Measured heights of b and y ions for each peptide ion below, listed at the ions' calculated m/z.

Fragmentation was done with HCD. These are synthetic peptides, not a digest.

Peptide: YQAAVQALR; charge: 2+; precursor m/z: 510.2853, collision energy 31
(175.119,12) y1
(244.153,3) y4^2+
(288.203,2) y2
(292.129,38) b2
(293.687,1) y5^2+
(359.240,5) y3
(363.166,14) b3
(434.203,2) b4
(487.299,17) y4
(533.272,1) b5
(586.367,13) y5
(657.404,30) y6
(661.330,1) b6
(728.441,100) y7
(856.500,7) y8

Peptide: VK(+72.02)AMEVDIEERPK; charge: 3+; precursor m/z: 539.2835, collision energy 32
(147.113,100) y1
(244.166,22) y2
(300.192,37) b2
(371.229,37) b3
(386.222,12) y6^2+
(400.267,12) y3
(443.735,3) y7^2+
(502.269,13) b4
(529.309,14) y4
(544.271,7) b9^2+
(557.791,7) y9^2+
(608.792,3) b10^2+
(623.311,14) y10^2+
(631.312,25) b5
(658.352,50) y5
(658.829,29) y11^2+
(735.369,1) b12^2+
(758.887,19) y12^2+
(771.436,23) y6
(845.407,12) b7
(886.463,26) y7
(985.531,15) y8
(1114.574,9) y9
(1245.614,1) y10

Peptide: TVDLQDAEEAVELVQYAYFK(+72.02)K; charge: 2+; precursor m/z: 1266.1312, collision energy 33
(147.113,7) y1
(201.123,57) b2
(316.150,100) b3
(347.229,56) y2
(429.234,17) b4
(494.297,57) y3
(657.361,55) y4
(728.398,42) y5
(730.395,4) y11^2+
(891.461,31) y6
(1019.520,31) y7
(1072.479,8) b10
(1118.588,27) y8
(1231.672,18) y9
(1360.715,40) y10
(1459.783,19) y11
(1530.820,14) y12
(1659.863,9) y13
(1788.905,6) y14
(1859.943,6) y15
(1974.969,6) y16